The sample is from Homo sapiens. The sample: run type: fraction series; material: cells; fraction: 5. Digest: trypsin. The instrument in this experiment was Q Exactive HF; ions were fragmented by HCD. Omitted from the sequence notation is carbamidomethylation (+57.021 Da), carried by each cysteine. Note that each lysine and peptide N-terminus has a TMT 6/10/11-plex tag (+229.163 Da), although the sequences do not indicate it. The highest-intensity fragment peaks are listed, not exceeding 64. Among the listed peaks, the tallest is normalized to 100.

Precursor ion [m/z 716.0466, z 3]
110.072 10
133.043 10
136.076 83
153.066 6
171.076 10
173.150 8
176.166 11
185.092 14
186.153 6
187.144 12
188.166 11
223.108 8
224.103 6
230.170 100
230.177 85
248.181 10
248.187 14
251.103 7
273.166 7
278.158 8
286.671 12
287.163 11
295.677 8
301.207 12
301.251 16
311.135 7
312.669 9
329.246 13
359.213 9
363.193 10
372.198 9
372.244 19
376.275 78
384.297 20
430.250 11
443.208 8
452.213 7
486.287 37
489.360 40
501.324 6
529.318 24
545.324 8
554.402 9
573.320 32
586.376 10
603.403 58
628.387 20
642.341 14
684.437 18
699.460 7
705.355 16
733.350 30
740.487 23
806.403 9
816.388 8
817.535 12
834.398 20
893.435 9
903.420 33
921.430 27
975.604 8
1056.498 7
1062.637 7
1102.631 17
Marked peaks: 230.170 [whole tag], 136.076 [imm Y], 376.275 [y1], 603.403 [y3], 489.360 [y2], 486.287 [b3], 903.420 [b7-H2O], 573.320 [b4], 733.350 [b5], 921.430 [b7], 834.398 [b6], 372.244 [b2], 705.355 [a5], 817.535 [y5], 301.207 [b1], 133.043 [imm C(cam)], 586.376 [y3-NH3], 806.403 [a6], 893.435 [a7], 545.324 [a4], 816.388 [b6-H2O], 975.604 [y7], 223.108 [internal SY-CO], 1062.637 [y8], 699.460 [y4-NH3], 251.103 [internal SY]
Likeliest peptide: AANSCTSYSGTTLNLK 0.99
PTMs: only the fixed ones; Chemical formula: C85[13C]8H154N22[15N]2O31S; Theoretical neutral mass: 2145.1142 Da; Cleavages seen: 13 of 15; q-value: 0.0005; Source protein: LIM and calponin homology domains-containing protein 1 (LIMCH1, Q9UPQ0); Protein positions: 136-151; Taxon: Homo sapiens; Neutral mass: 2145.118 Da